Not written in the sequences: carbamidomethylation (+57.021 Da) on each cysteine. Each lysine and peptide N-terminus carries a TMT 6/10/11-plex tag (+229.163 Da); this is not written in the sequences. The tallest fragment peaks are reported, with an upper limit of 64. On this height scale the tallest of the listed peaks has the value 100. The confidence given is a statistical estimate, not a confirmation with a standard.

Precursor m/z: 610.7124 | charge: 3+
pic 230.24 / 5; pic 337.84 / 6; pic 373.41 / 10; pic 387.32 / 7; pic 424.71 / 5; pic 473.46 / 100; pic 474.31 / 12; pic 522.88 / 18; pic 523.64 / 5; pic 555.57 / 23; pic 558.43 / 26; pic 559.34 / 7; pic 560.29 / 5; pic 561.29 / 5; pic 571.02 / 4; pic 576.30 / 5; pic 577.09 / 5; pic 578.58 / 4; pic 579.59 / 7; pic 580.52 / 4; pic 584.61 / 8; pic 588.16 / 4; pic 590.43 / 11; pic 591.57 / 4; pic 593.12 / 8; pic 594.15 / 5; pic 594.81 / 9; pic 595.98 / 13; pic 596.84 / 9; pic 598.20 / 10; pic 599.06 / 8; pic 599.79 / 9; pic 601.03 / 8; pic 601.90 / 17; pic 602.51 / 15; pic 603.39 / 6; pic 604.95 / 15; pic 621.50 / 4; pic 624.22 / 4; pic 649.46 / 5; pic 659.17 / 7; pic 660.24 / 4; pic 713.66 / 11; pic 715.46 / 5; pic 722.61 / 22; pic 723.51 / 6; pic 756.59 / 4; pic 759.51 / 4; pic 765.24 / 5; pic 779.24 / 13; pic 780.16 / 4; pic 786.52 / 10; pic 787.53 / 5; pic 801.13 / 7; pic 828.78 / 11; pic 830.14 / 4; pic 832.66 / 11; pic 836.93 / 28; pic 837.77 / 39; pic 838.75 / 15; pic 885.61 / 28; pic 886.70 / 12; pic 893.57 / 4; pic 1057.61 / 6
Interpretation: KSVGDVALSQIVR [0.99]
Theoretical neutral mass: 1829.1140 Da; Error: +0.7 ppm; Intensity explained: 44%; Backbone bonds with an ion: 8 of 12; Protein match: Activating signal cointegrator 1 complex subunit 3 (ASCC3, Q8N3C0); Taxon: Homo sapiens; Observed mass: 1829.115 Da
Peak labels:
b5^2+ 473.46
y8 885.61
b7^2+ 558.43
b10^2+ 722.61
b6^2+ 522.88
p-H2O^3+ 604.95
y5 602.51
b11^2+ 779.24
y8 isotope 886.70
b12^2+ 828.78
b10-H2O^2+ 713.66
y7 786.52
y10 1057.61
y5 isotope 603.39
y7 isotope 787.53
y6 715.46
b3-NH3 756.59

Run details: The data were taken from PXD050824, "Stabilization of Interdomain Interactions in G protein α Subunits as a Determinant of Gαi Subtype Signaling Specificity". Sample: Homo sapiens. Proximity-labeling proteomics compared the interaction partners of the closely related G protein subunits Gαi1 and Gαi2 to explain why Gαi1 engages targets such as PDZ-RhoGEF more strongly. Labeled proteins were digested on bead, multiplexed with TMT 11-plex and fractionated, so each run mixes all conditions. enzyme=trypsin. Spectra from Orbitrap Fusion, fragmentation method CID. The fragment scans are low resolution (about ±0.5 m/z).